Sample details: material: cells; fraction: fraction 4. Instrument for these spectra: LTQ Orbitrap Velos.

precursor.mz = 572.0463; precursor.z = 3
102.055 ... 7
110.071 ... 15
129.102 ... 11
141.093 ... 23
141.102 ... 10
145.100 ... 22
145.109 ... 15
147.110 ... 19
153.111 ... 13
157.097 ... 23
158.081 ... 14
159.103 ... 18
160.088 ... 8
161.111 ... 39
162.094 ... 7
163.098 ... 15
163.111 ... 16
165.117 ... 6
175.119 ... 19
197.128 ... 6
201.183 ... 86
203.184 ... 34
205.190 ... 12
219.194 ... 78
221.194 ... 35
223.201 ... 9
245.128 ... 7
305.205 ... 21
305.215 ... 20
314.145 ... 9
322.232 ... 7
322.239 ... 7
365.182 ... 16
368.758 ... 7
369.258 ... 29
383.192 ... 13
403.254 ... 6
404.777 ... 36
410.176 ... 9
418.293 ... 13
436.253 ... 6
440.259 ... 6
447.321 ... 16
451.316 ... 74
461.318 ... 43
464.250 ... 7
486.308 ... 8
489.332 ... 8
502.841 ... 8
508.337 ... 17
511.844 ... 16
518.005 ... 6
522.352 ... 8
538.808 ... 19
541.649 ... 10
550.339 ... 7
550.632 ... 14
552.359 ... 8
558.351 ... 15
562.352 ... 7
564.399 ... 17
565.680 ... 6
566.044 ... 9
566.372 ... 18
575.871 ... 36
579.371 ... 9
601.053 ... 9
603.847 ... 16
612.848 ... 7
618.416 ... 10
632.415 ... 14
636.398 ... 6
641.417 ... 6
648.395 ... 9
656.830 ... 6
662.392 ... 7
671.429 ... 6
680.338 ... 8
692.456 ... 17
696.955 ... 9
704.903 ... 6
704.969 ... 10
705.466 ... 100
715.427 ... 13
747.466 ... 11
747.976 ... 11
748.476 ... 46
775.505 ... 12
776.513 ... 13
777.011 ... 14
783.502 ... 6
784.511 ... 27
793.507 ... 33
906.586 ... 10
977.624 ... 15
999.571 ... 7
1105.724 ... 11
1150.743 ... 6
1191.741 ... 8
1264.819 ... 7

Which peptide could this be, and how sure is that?
[iTRAQ8plex]-K[iTRAQ8plex]ALTQLK[iTRAQ8plex]
Reliability: high

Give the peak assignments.
| m/z | ion |
|---|---|
| 305.215 | tag ion |
| 369.258 | b1(2+) |
| 404.777 | b2(2+) |
| 451.316 | y1 |
| 461.318 | b3(2+) |
| 502.841 | b4-H2O(2+) |
| 511.844 | b4(2+) |
| 564.399 | y2 |
| 566.044 | prec-H2O(3+) |
| 566.372 | prec-NH3(3+) |
| 575.871 | b5(2+) |
| 632.415 | b6(2+) |
| 692.456 | y3 |
| 793.507 | y4 |
| 906.586 | y5 |
| 977.624 | y6 |
| 1150.743 | b5 |